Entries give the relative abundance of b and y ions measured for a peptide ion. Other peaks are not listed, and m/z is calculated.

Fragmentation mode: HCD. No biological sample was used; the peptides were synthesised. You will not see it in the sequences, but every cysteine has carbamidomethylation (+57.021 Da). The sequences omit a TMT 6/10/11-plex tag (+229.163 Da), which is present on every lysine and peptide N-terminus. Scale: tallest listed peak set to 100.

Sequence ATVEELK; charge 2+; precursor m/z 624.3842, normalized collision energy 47
402.255 100 [b2], 301.207 94 [b1], 376.276 88 [y1], 630.366 57 [b4], 489.360 45 [y2], 759.409 45 [b5], 501.323 41 [b3], 747.445 25 [y4], 618.402 13 [y3], 947.561 10 [y6],
872.493 9 [b6], 846.513 7 [y5]

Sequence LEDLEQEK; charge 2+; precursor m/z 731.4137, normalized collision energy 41
587.324 100 [b3], 376.276 36 [y1], 343.254 28 [b1], 472.297 26 [b2], 829.450 25 [b5], 700.408 19 [b4], 505.318 16 [y2], 633.377 16 [y3], 875.504 14 [y5], 957.509 11 [b6],
762.419 10 [y4], 1086.552 7 [b7], 1119.573 6 [y7], 990.531 5 [y6]

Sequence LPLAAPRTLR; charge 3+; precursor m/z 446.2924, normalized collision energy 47
343.254 100 [b1], 175.119 31 [y1], 553.391 25 [b3], 497.811 14 [y9++], 440.307 11 [b2], 389.251 8 [y3], 624.428 7 [b4], 288.203 4 [y2], 321.706 3 [y5++], 449.285 3 [y8++],
357.224 2 [y6++], 392.743 2 [y7++], 642.405 2 [y5], 695.465 2 [b5], 784.479 2 [y7], 792.518 2 [b6], 474.813 1 [b7++]

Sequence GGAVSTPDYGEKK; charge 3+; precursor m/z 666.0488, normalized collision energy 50
415.250 100 [b3], 514.319 48 [b4], 344.213 40 [b2], 601.351 32 [b5], 376.276 27 [y1], 287.192 16 [b1], 702.398 8 [b6], 914.478 8 [b8], 733.534 5 [y2], 541.834 4 [y5++],
1082.661 3 [y5], 367.270 2 [y2++], 919.598 2 [y4], 1294.741 2 [y7], 460.302 1 [y4++], 647.874 1 [y7++], 862.576 1 [y3], 1134.563 1 [b10]

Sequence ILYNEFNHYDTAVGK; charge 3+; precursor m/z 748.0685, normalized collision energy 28
433.297 100 [y2], 630.832 98 [b8++], 769.878 87 [b10++], 819.477 84 [y6], 532.366 72 [y3], 712.364 54 [b9++], 704.450 53 [y5], 603.403 46 [y4], 982.541 44 [y7], 617.325 38 [y9++],
560.303 36 [y8++], 1123.599 36 [b7], 855.920 29 [b12++], 376.276 27 [y1], 862.487 26 [b5], 343.254 17 [b1], 905.454 16 [b13++], 733.445 14 [b4], 1009.556 14 [b6], 456.338 13 [b2],
690.859 11 [y10++], 812.402 10 [y12++], 619.402 9 [b3], 950.476 5 [y14++], 1119.600 4 [y8], 893.934 3 [y13++], 755.380 2 [y11++], 933.965 2 [b14++], 1233.642 2 [y9], 1260.657 2 [b8],
491.774 1 [y7++]

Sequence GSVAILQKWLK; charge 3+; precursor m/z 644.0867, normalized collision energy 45
544.329 100 [b4], 657.413 58 [b5], 473.292 44 [b3], 376.276 42 [y1], 374.224 31 [b2], 489.360 29 [y2], 770.497 28 [b6], 675.439 27 [y3], 898.556 22 [b7], 287.192 13 [b1],
628.411 12 [b8++], 1032.697 5 [y4], 721.450 4 [b9++], 1273.840 4 [y6], 580.881 3 [y5++], 637.423 3 [y6++], 1160.756 3 [y5], 516.852 2 [y4++], 693.966 2 [y7++], 729.484 2 [y8++],
777.992 2 [b10++], 779.018 1 [y9++]

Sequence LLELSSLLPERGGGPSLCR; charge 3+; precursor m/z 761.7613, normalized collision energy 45
585.381 100 [b3], 343.254 91 [b1], 175.119 63 [y1], 456.338 58 [b2], 698.465 41 [b4], 785.497 39 [b5], 803.383 39 [y8], 872.529 38 [b6], 480.246 11 [y9++], 632.318 11 [y5],
746.361 10 [y7], 985.613 10 [b7], 335.150 9 [y2], 593.293 8 [y11++], 849.951 8 [y16++], 689.340 6 [y6], 971.015 6 [y18++], 448.234 5 [y3], 914.473 5 [y17++], 1055.082 5 [b18++],
1098.697 5 [b8], 793.409 4 [y15++], 535.266 3 [y4], 649.835 3 [y12++], 706.377 3 [y13++], 749.893 3 [y14++], 1185.579 3 [y11]

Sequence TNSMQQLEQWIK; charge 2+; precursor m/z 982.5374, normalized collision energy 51
532.293 100 [b3], 445.261 63 [b2], 663.333 53 [b4], 331.218 52 [b1], 791.392 47 [b5], 376.276 46 [y1], 919.451 24 [b6], 489.360 18 [y2], 587.345 4 [y7++], 675.439 4 [y3],
1032.535 4 [b7], 1161.577 3 [b8], 803.498 1 [y4]

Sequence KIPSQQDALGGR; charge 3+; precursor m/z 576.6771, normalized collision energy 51
473.283 100 [y5], 294.218 61 [b1++], 175.119 44 [y1], 587.428 42 [b1], 350.760 33 [b2++], 289.162 23 [y3], 628.374 18 [b7++], 442.802 16 [b4++], 1028.512 16 [y10], 402.246 14 [y4],
588.310 13 [y6], 506.831 11 [b5++], 232.140 9 [y2], 700.512 8 [b2], 716.369 7 [y7], 931.459 7 [y9], 570.861 3 [b6++], 844.427 3 [y8], 1141.596 3 [y11], 399.286 2 [b3++],
884.597 2 [b4]

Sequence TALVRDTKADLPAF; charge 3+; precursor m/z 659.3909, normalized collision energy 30
765.456 100 [b10++], 334.176 86 [y3], 447.260 57 [y4], 443.271 43 [b6++], 821.998 29 [b11++], 166.086 14 [y1]

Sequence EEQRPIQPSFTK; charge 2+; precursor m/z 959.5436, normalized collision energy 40
808.477 100 [y5], 376.276 77 [y1], 488.255 53 [b2], 359.213 45 [b1], 477.323 39 [y2], 616.314 37 [b3], 772.415 37 [b4], 1146.672 35 [y8], 715.919 19 [y10++], 624.392 17 [y3],
936.535 16 [y6], 982.552 16 [b6], 1110.610 16 [b7], 780.441 13 [y11++], 711.424 11 [y4], 555.809 5 [b7++], 647.851 4 [b9++], 771.909 4 [b11++], 1049.619 4 [y7]

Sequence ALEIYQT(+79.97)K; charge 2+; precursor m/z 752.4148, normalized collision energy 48
543.334 100 [b3], 301.207 70 [b1], 414.291 39 [b2], 376.276 34 [y1], 656.418 18 [b4], 819.481 3 [b5], 947.540 2 [b6]

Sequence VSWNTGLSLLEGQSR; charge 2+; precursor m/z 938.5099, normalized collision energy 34
329.239 100 [b1], 447.231 84 [y4], 416.271 57 [b2], 175.119 26 [y1], 716.393 25 [b4], 602.350 19 [b3], 1547.781 17 [y14], 1059.579 16 [y10], 889.474 15 [y8], 1274.670 15 [y12],
874.462 14 [b6], 987.546 14 [b7], 1160.627 14 [y11], 817.441 13 [b5], 1074.578 13 [b8], 576.274 11 [y5], 689.358 10 [y6], 1187.662 9 [b9], 262.151 8 [y2], 802.442 7 [y7],
1300.746 7 [b10], 1460.749 7 [y13], 1429.789 6 [b11], 1002.558 4 [y9], 390.210 3 [y3], 1486.810 1 [b12], 1701.901 1 [b14]